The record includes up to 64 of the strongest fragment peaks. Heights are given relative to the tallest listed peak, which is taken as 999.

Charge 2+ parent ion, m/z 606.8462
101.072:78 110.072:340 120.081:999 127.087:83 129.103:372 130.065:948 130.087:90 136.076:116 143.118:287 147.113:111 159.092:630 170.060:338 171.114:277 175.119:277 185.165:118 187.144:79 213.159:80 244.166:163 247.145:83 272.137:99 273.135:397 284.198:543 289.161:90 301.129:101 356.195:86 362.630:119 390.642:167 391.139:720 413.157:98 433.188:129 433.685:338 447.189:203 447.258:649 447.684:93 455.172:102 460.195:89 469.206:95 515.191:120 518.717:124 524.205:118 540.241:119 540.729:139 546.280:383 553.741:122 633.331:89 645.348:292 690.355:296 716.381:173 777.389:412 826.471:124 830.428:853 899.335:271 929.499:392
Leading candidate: GLLVNAVAWNR
Conf.: 0.99
Mods: none
Formula: C55H89N17O14
Calculated mass: 1211.6775 Da
Precursor error: +0.3 ppm
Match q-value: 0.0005
Residues whose order the peaks leave open: G1-L2, A8-W9
Fragment annotation: y1+ (175.119); y2+ (289.161); y4+ (546.280); y5+ (645.348); y6+ (716.381); y7+ (830.428); y8+ (929.499); b2+ (171.114); b3+ (284.198); y2-NH3+ (272.137); a2+ (143.118); int(NAVA) (356.195); imm(W) (159.092)

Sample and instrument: Protein digestion was performed with trypsin. Acquisition was done on Q Exactive.